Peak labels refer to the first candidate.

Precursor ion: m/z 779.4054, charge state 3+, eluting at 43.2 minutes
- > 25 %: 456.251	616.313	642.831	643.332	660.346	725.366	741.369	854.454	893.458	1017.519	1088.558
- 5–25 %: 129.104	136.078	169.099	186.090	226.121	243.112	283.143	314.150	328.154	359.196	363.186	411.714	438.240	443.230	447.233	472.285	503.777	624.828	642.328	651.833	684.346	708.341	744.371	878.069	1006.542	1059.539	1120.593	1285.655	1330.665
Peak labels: 359.196 y3 +PDK | 456.251 y4 +P | 684.346 y6 +PM | 741.369 y7 +G | 854.454 y8 +I | 1017.519 y9 +Y | 1088.558 y10 +A | 1330.665 y12 +NQ | 443.230 b4 | 725.366 b7 +PAN | 363.186 b7 2+ | 411.714 b8 2+ +P | 893.458 b9 +A | 447.233 b9 2+ | 1006.542 b10 +I | 503.777 b10 2+ | 1120.593 b11 +N | 624.828 b12 2+ +Q | 660.346 b13 2+ +A | 129.104 y1-H2O | 438.240 y4-H2O | 708.341 b7-NH3 | 616.313 b12-NH3 2+ | 651.833 b13-NH3 2+ | 169.099 int PA | 186.090 int AN | 243.112 int NQ | 283.143 int PAN | 314.150 int NQA | 136.078 Y immonium
Candidates, best first:
* KANEPANPAINQAYIGPMPPDK, secure
Theoretical neutral mass: 2335.1631 Da; Precursor error: +13.4 ppm; Matched intensity: 77%; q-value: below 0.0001; From protein: YbhB/YbcL family Raf kinase inhibitor-like protein (KII88_00205, A0AB35FVS3); Residues: 101-122; Observed mass: 2335.194 Da

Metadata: Sample details: material: bacterial cells; medium: meat simulation medium; time: exponential growth phase. The digestion used trypsin. MS instrument: Q Exactive HF-X | fragmentation: HCD.